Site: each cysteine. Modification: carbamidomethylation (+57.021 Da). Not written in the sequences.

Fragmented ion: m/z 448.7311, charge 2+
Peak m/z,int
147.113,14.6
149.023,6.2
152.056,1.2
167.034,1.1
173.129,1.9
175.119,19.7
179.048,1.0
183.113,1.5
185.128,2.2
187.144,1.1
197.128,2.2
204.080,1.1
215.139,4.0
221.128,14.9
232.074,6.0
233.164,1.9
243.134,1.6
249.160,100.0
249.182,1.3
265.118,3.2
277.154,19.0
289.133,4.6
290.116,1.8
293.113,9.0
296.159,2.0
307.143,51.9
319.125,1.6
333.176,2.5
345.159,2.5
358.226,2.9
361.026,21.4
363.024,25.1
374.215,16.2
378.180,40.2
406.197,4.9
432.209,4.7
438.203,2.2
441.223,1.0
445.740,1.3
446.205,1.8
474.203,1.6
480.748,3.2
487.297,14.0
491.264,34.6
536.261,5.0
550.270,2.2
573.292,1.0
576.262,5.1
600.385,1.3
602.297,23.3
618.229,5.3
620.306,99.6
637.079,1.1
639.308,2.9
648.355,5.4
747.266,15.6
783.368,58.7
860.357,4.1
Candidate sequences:
1) LYELACK	high, 99%
Precursor error: +0.3 ppm
Cleavages seen: 6 of 6
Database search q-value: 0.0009
Protein's organism: Caenorhabditis elegans
Observed mass: 895.448 Da
Stretches of unproven order: none
Annotation: 249.160 -> a2, 620.306 -> y5, 783.368 -> y6, 307.143 -> y2, 378.180 -> y3, 491.264 -> y4, 602.297 -> y5-H2O, 277.154 -> b2, 147.113 -> y1, 293.113 -> internal YE, 232.074 -> internal AC, 406.197 -> b3, 289.133 -> y2-H2O, 215.139 -> internal EL-CO, 265.118 -> internal YE-CO, 345.159 -> internal LAC, 185.128 -> internal LA, 290.116 -> y2-NH3, 243.134 -> internal EL, 474.203 -> internal ELAC, 204.080 -> internal AC-CO

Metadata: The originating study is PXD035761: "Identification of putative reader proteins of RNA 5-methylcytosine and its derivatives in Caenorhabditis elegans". Source species: Caenorhabditis elegans. Recorded for this sample: material: whole worm lysate, RNA bait pulldown; time: gravid adult; medium: NGM plates with E. coli HB101. The protease here was trypsin. The mass spectrometer used for acquisition was Q Exactive. Fragment peaks have been charge-reduced to 1+ wherever their charge could be determined.